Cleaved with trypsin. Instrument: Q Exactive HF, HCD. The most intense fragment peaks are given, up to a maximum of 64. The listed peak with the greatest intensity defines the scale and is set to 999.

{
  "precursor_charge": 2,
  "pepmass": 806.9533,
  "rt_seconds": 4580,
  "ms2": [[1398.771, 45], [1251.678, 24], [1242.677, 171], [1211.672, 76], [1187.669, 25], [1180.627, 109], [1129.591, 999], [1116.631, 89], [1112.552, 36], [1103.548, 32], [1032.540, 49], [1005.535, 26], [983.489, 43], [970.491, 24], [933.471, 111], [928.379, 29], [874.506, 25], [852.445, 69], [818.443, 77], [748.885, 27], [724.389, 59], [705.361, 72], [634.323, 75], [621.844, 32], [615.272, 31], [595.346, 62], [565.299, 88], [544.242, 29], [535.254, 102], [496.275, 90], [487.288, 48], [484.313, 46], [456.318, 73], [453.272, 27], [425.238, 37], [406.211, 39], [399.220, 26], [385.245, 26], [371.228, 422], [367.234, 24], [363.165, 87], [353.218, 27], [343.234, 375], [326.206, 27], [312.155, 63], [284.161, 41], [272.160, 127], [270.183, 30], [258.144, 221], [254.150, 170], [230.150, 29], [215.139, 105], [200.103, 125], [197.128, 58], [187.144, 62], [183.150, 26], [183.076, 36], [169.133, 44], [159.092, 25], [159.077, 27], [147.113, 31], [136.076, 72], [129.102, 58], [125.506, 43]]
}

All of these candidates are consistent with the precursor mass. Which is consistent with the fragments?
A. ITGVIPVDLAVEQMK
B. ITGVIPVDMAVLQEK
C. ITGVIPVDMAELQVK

A. Matched ions (b and y): 17 for A, 13 for B and 13 for C.

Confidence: firm
Assignments:
147.11	y1 +K
406.21	y3 +QM
535.25	y4 +E
634.32	y5 +V
705.36	y6 +A
818.44	y7 +L
933.47	y8 +D
1032.54	y9 +V
1129.59	y10 +P
565.30	y10^2
1242.68	y11 +I
621.84	y11^2
1398.77	y13 +GV
215.14	b2 +IT
272.16	b3 +G
371.23	b4 +V
484.31	b5 +I
129.10	y1-H2O
197.13	b2-H2O
254.15	b3-H2O
353.22	b4-H2O
187.14	a2
343.23	a4
456.32	a5
159.08	int(TG)
258.14	int(TGV)
270.18	int(GVI)
312.16	int(PVD)
367.23	int(GVIP)
425.24	int(IPVD)
496.28	int(PVDLA)
595.35	int(PVDLAV)